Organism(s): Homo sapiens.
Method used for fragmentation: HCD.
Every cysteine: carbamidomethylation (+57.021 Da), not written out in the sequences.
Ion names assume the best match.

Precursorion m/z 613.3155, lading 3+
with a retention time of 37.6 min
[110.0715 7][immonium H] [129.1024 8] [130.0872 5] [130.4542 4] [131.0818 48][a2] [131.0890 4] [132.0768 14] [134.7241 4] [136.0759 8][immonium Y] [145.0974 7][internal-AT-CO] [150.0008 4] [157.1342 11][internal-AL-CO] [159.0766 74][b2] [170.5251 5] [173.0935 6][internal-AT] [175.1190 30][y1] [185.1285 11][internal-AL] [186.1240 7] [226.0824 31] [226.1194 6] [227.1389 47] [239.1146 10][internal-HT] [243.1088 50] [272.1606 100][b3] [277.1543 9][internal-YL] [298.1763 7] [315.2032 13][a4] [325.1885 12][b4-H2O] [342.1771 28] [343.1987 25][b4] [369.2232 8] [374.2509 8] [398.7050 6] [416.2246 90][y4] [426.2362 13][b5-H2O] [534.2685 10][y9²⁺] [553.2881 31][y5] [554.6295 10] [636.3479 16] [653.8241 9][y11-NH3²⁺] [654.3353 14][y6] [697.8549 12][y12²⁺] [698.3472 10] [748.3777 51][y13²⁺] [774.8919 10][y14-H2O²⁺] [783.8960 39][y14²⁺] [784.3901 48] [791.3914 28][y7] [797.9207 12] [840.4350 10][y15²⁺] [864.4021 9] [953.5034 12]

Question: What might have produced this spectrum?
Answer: SALATAQQYLHTHPSGR
Probability correct: 99%
Alternatives: none in contention

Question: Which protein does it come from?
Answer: Advillin (AVIL, O75366), residues 670 to 686.

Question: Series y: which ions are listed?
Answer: y1, y4, y5, y6, y7, y9, y12, y13, y14 and y15.

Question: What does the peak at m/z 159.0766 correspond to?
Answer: m/z 159.0766 is due to b2, that is, the first 2 residues (SA), charge 1+.

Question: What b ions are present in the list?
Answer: b2, b3 and b4.